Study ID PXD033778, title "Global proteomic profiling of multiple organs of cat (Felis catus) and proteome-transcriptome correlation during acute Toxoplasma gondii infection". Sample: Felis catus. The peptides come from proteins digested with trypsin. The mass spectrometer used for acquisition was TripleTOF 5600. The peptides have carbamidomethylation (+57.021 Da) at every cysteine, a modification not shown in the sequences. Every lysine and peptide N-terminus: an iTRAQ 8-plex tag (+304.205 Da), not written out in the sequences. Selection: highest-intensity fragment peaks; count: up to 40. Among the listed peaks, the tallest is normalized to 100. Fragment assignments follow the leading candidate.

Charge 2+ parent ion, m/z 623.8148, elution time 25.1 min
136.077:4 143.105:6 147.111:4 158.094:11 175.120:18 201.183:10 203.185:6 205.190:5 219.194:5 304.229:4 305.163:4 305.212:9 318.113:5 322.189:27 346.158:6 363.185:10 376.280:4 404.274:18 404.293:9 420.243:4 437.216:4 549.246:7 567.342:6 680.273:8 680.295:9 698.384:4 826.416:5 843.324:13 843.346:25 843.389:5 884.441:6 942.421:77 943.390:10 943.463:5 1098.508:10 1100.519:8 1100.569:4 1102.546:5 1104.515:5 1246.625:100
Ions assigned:
mz,ion
136.077,imm. Y
158.094,y1-NH3
175.120,y1
305.212,whole tag
318.113,int MGE
346.158,y3-NH3
363.185,y3
376.280,a1
404.274,b1
549.246,y5
567.342,b2
680.295,y6
698.384,b3
843.346,y7
884.441,b5
1246.625,precursor
Possible identities: {"VYMGEMGR": "99%"}
Modified residues: only the fixed ones; Share of listed intensity explained: 50%; Backbone bonds with an ion: 5 of 7; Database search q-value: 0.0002; Protein: NADPH--cytochrome P450 reductase (POR, A0ABI7WFJ3); Protein positions: 380-387; Neutral mass: 1245.615 Da; Order not shown by the fragments: G4-E5, M6-G7